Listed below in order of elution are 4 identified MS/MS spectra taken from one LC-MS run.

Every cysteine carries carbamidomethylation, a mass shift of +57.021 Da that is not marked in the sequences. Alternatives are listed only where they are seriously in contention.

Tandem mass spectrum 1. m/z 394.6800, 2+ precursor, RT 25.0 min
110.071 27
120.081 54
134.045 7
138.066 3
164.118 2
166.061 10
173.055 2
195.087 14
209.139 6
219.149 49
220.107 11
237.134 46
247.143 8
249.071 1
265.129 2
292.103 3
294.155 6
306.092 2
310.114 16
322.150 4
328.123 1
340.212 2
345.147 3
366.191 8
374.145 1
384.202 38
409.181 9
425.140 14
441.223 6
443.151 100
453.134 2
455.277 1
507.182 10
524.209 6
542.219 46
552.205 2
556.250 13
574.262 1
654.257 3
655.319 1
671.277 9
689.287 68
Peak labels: y1 +D at 134.05, y2 +D at 249.07, y3 +G at 306.09, y4 +H at 443.15, y5 +V at 542.22, y6 +F at 689.29, y6++ at 345.15, b2 +VF at 247.14, b6 at 655.32, y4-H2O at 425.14, y5-H2O at 524.21, y6-H2O at 671.28, a2 at 219.15, internal-GD at 173.06, internal-HG at 195.09, internal-VH-CO at 209.14, internal-VH at 237.13, internal-VHG at 294.16, internal-HGD at 310.11, internal-FVH at 384.20, internal-VHGD at 409.18, internal-FVHG at 441.22, H immonium at 110.07, F immonium at 120.08
Candidate: VFVHGDD (firm)
Elemental formula: C35H49N9O12
Monoisotopic mass: 787.3501 Da
Precursor mass error: -5.9 ppm
Order not fixed by the main ion series: none

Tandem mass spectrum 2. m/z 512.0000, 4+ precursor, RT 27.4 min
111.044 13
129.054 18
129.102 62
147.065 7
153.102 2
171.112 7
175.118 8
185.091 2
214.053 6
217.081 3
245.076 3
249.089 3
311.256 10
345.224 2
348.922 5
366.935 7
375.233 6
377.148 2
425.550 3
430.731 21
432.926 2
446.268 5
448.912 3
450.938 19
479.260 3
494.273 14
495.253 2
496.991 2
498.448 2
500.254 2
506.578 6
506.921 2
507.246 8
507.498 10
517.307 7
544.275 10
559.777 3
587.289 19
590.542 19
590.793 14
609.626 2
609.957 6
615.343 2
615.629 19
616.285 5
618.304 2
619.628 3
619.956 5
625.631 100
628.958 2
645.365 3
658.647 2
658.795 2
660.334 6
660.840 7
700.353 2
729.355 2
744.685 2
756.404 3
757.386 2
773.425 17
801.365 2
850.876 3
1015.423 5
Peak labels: y1 +R at 175.12, y3 +AV at 345.22, y7++ at 430.73, y8++ +E at 495.25, y9++ +E at 559.78, y10+++ +R at 425.55, y12+++ +NE at 506.58, y13+++ +L at 544.28, y14+++ +E at 587.29, y15+++ +D at 625.63, b1 +(+42.01)-K at 171.11, prec-H2O++++ at 507.50
Candidate: (+42.01)-KDELNEREETREEAVR (firm)
Elemental formula: C82H137N27O34
Monoisotopic mass: 2043.9821 Da
Precursor mass error: -5.5 ppm
Order not fixed by the main ion series: N5-E6, T10-E13, A14-V15

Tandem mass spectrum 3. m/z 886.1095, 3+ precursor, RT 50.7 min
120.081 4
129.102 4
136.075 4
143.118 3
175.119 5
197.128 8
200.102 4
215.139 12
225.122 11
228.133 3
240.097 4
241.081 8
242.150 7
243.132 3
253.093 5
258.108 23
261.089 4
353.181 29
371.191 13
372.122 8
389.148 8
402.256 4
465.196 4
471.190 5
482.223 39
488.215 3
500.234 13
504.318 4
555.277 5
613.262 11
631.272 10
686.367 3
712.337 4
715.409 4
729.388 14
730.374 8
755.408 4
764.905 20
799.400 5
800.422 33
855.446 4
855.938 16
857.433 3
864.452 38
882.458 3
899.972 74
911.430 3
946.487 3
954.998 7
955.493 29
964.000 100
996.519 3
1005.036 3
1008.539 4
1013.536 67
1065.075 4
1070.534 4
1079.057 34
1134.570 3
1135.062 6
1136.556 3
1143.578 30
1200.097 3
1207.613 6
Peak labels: y14++ at 729.39, y15++ +A at 764.91, y16++ +A at 800.42, y17++ +Q at 864.45, y18++ +A at 899.97, y19++ +Q at 964.00, y20++ +V at 1013.54, y21++ +M at 1079.06, y22++ +E at 1143.58, y23++ +Q at 1207.61, b2 +EL at 243.13, b3 +Q at 371.19, b4 +E at 500.23, b5 +M at 631.27, y2-H2O at 228.13, y7-NH3 at 755.41, y17-H2O++ at 855.45, y17-NH3++ at 855.94, y19-H2O++ at 955.00, y19-NH3++ at 955.49, y21-NH3++ at 1070.53, y22-H2O++ at 1134.57, y22-NH3++ at 1135.06, b2-H2O at 225.12, b3-H2O at 353.18, b4-H2O at 482.22, b5-H2O at 613.26, b6-H2O at 712.34, b8-H2O at 911.43, a2 at 215.14, internal-QA at 200.10, internal-QE-H2O at 240.10, internal-LQ at 242.15, internal-QE at 258.11, internal-EM at 261.09, internal-QEM at 389.15
Candidate: ELQEMVQAQAASGEELAVAVAERVQ (good)
Elemental formula: C111H186N32O41S
Monoisotopic mass: 2655.3174 Da
Precursor mass error: -4.0 ppm
Order not fixed by the main ion series: E1-L2, S12-Q25

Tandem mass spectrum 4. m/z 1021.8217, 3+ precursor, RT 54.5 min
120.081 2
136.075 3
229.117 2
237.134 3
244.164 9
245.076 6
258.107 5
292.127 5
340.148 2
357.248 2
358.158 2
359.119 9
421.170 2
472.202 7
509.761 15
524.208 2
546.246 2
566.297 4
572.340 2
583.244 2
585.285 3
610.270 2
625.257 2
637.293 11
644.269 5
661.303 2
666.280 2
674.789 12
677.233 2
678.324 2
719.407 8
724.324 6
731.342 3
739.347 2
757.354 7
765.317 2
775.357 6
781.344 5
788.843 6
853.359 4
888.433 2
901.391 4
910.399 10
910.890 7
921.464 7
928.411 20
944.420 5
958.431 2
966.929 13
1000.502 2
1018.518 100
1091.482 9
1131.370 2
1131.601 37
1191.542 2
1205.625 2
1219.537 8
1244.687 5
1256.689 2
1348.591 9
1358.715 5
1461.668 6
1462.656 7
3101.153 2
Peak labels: y2 +PK at 244.16, y3 +L at 357.25, y6 +GGT at 572.34, y7 +F at 719.41, y9 +SD at 921.46, y10 +P at 1018.52, y10++ at 509.76, y11 +L at 1131.60, y11++ at 566.30, y12 +I at 1244.69, y13 +N at 1358.72, b2 +VH at 237.13, b5 +GDD at 524.21, b6 +L at 637.29, b7 +S at 724.32, b8 +G at 781.34, b9 +F at 928.41, b10 +Y at 1091.48, b10++ at 546.25, b11 +Q at 1219.54, b11++ at 610.27, b12 +E at 1348.59, b12++ at 674.79, b13 +I at 1461.67, b13++ at 731.34, b14++ +D at 788.84, b15++ +E at 853.36, b16++ +N at 910.40, b17++ +I at 966.93, y10-H2O at 1000.50, b12-NH3++ at 666.28, b16-H2O++ at 901.39, b17-NH3++ at 958.43, a11 at 1191.54, internal-DL at 229.12, internal-DE at 245.08, internal-QE at 258.11, internal-YQ at 292.13, internal-EID-H2O at 340.15, internal-EID at 358.16, internal-DEN at 359.12, internal-YQE at 421.17, internal-IDEN at 472.20, F immonium at 120.08, Y immonium at 136.08
Candidate: VHGDDLSGFYQEIDENILPSDFGGTLPK (firm)
Elemental formula: C137H203N33O47
Monoisotopic mass: 3062.4509 Da
Precursor mass error: -2.5 ppm
Order not fixed by the main ion series: V1-H2, G3-D5, S20-D21, G23-T25, P27-K28

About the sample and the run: Species sampled: Homo sapiens. Peptide fragmentation: HCD.